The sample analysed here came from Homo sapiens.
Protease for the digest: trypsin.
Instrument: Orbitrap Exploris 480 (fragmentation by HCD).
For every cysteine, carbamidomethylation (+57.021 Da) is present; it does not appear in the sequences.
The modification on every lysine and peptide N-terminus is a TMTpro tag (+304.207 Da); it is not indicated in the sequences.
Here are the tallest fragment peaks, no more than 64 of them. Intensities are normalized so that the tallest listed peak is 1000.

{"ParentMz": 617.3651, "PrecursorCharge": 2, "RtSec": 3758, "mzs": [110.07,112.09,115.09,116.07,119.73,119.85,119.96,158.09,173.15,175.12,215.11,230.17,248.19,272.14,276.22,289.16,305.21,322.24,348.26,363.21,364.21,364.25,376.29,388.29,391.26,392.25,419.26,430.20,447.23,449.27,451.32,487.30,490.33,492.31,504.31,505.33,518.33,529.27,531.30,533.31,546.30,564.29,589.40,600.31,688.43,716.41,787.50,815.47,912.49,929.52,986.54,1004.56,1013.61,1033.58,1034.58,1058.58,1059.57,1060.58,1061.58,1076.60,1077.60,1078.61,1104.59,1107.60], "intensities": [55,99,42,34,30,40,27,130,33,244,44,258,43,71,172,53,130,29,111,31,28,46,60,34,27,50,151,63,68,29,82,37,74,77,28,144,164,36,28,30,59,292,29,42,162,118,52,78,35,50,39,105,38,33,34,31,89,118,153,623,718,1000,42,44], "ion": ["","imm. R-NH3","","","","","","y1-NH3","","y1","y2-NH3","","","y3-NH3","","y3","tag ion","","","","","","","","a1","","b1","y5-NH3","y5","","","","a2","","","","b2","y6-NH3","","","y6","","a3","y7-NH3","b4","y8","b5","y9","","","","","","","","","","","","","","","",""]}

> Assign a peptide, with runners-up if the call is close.
NVVAVGTGGR
Certainty: secure, 99%

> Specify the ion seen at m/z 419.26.
Assignment for m/z 419.26: b1, i.e. the first residue (N), charge 1+.

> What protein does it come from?
Cytoplasmic 60S subunit biogenesis factor ZNF622 (ZNF622, Q969S3), residues 157 to 166.

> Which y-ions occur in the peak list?
y1, y3, y5, y6, y8 and y9.